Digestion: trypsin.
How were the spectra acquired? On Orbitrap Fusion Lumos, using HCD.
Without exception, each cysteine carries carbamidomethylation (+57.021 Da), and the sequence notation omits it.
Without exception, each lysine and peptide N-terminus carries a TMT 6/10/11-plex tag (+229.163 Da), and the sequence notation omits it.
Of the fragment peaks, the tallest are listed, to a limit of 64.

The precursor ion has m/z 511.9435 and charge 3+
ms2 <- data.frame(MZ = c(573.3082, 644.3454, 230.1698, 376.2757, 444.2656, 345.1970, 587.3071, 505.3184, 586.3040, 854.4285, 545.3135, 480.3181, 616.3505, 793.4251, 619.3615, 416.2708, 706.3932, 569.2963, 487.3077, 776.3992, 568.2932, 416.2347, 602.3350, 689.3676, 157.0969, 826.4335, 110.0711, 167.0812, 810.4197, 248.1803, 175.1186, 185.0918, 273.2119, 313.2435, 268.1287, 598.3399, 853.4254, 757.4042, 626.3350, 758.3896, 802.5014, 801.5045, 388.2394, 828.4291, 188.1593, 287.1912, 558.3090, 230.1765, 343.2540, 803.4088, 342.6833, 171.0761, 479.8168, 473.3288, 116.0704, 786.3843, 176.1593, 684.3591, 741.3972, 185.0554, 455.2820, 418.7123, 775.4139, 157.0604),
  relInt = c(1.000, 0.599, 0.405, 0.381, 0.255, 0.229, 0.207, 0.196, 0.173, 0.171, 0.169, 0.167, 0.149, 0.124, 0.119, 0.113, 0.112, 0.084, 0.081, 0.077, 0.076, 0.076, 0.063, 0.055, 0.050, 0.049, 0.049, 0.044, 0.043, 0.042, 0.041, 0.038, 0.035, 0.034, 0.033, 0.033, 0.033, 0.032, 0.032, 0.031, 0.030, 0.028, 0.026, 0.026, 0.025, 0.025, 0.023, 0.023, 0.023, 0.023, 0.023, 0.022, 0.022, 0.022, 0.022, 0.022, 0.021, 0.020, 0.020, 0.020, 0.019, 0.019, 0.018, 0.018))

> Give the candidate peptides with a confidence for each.
DVEAPSSNEK (0.99)

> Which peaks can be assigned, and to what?
157.0969,int(PS-CO)
167.0812,int(PS-H2O)
185.0918,int(PS)
230.1698,cleaved tag
345.1970,b1
376.2757,y1
416.2708,a2
444.2656,b2
487.3077,y2-H2O
505.3184,y2
545.3135,a3
573.3082,b3
602.3350,y3-NH3
616.3505,a4
619.3615,y3
626.3350,b4-H2O
644.3454,b4
689.3676,y4-NH3
706.3932,y4
741.3972,b5
775.4139,y5-H2O
776.3992,y5-NH3
793.4251,y5
810.4197,b6-H2O
828.4291,b6

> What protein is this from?
NPC intracellular cholesterol transporter 1 (NPC1, P56941), residues 162 to 171; it is shared, with other genes numbering 16.